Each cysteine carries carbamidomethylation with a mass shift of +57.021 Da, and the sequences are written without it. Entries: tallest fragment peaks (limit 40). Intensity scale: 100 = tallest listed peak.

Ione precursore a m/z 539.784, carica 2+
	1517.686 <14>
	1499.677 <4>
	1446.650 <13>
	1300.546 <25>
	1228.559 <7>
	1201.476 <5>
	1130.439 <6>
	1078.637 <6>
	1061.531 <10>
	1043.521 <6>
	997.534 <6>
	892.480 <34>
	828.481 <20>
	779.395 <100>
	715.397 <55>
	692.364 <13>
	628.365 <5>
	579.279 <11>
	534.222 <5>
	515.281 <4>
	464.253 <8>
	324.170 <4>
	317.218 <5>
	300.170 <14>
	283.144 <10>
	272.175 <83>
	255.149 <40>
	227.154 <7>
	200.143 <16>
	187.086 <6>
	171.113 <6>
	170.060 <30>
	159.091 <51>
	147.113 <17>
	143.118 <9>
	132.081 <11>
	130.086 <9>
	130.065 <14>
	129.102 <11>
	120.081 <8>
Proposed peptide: WLSLDM[Oxidation]AVK
Conf.: 99%
Not ruled out: nothing close
Modified residues: oxidation on M6 | Molecular formula: C49H79N11O14S | Monoisotopic mass: 1077.5529 Da | Matched intensity: 64% | Backbone bonds with an ion: 7 of 8 | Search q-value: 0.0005 | Residues whose order the peaks leave open: A7-V8
Matched peaks:
* 147.113 = y1
* 317.218 = y3
* 464.253 = y4
* 579.279 = y5
* 692.364 = y6
* 779.395 = y7
* 892.480 = y8
* 300.170 = b2
* 129.102 = y1-H2O
* 130.086 = y1-NH3
* 515.281 = y5-CH4SO
* 628.365 = y6-CH4SO
* 715.397 = y7-CH4SO
* 828.481 = y8-CH4SO
* 272.175 = a2
* 143.118 = internal AV-CO
* 171.113 = internal AV
* 159.091 = Imm-W

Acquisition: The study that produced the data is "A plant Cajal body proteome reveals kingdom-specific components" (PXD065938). Taxon: Nicotiana benthamiana. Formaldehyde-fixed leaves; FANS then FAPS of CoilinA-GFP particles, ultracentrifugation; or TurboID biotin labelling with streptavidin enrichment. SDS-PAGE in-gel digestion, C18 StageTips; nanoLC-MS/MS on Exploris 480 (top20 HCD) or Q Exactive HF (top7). Recorded for this sample: material: leaf nuclear fractions and isolated Cajal bodies; extract: fluorescence-activated sorted nuclei and particles, crosslink reversed; method: label-free, Orbitrap Exploris 480, top20 HCD; pooled peak list. Enzymatic digestion was performed using trypsin. Peaks come from MaxQuant's processed lists, in which most multiply charged fragments are given as 1+.